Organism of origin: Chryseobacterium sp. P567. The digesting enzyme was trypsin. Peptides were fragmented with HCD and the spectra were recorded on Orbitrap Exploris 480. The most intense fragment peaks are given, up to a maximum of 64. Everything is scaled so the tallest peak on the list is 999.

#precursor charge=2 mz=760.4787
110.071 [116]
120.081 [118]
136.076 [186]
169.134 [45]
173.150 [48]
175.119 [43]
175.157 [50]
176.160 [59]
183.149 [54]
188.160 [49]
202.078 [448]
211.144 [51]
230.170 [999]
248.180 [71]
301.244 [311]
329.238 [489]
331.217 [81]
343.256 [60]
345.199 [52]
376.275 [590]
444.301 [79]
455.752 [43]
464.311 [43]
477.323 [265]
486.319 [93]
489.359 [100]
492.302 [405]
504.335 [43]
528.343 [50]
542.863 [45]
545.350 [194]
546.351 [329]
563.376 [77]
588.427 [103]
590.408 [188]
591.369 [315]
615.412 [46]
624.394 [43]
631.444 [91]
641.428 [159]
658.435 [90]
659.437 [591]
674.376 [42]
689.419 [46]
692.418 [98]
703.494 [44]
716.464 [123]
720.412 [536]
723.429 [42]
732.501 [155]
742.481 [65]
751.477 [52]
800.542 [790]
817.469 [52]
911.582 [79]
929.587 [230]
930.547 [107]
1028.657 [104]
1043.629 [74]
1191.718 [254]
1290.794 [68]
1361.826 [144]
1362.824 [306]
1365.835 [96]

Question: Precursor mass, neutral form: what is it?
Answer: From (m/z − 1.00728) × 2 we get 1518.943 Da.

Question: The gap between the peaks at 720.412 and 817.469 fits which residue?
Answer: The residue matching the gap of 97.057 is proline (P), residue mass 97.053.

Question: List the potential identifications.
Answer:
#1 (+229.16)-VYVEPLLTK(+229.16) | very high, 99%

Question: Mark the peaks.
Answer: Y immonium (136.076), int. PL-CO (183.149), int. PL (211.144), cleaved tag (230.170), a1 (301.244), b1 (329.238), y1 (376.275), a2 (464.311), y2 (477.323), b2 (492.302), a3 (563.376), y3 (590.408), b3 (591.369), a4 (692.418), y4 (703.494), b4 (720.412), prec-H2O²⁺ (751.477), y5 (800.542), b5 (817.469), y6-H2O (911.582), y6 (929.587), b6 (930.547), y7 (1028.657), b7 (1043.629), y8 (1191.718)

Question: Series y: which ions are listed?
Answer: y1, y2, y3, y4, y5, y6, y7 and y8.

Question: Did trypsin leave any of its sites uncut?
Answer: No missed sites.

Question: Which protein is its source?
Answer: Large ribosomal subunit protein bL17 (rplQ, A0A0N0ZUD8, Chryseobacterium indologenes), residues 46 to 54 (other genes whose proteins hold it: 1).